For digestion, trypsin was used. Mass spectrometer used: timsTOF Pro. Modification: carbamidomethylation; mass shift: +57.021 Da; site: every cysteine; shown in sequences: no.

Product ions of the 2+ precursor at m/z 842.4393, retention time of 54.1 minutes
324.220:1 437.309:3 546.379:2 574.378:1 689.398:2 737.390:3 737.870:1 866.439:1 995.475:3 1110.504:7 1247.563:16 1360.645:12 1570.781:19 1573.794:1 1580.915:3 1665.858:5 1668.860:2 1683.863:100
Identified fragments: 1683.863 is parent; 1570.781 is y13; 1247.563 is y10; 1360.645 is y11; 1110.504 is y9; 737.390 is y6; 995.475 is y8; 437.309 is b4; 689.398 is b6; 866.439 is y7
Matches:
* LPILHDEEYALQSR | 99%
Molecular formula: C75H118N20O24 | Theoretical neutral mass: 1682.8628 Da | Matched intensity: 91% | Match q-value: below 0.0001